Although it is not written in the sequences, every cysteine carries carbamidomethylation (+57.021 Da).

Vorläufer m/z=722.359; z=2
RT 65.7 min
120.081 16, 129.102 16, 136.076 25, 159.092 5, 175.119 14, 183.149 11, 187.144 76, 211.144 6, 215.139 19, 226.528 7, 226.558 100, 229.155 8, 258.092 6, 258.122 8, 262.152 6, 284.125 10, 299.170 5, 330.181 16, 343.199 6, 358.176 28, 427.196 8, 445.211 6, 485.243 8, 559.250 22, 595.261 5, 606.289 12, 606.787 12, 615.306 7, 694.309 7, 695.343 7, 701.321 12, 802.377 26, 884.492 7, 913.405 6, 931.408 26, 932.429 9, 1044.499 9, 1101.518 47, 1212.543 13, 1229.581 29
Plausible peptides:
#1 TIQGLETSEYFR (99%)
PTMs: none; Intensity explained: 55%; Neutral mass: 1442.703 Da; Specificity: one end was not made by the enzyme
Explained peaks: 175.119 [y1] | 485.243 [y3] | 701.321 [y5] | 802.377 [y6] | 931.408 [y7] | 1044.499 [y8] | 1101.518 [y9] | 1229.581 [y10] | 615.306 [y10++] | 215.139 [b2] | 343.199 [b3] | 913.405 [y7-H2O] | 1212.543 [y10-NH3] | 606.289 [y10-H2O++] | 606.787 [y10-NH3++] | 187.144 [a2] | 299.170 [IQG internal] | 120.081 [imm(F)] | 136.076 [imm(Y)]

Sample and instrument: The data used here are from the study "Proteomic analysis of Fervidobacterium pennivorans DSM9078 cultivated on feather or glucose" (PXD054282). Species of origin: Fervidobacterium pennivorans DSM 9078. Experimental condition: strain: DSM 9078; genome: CP003260. Protein cleavage by trypsin. MS used: Orbitrap Exploris 480.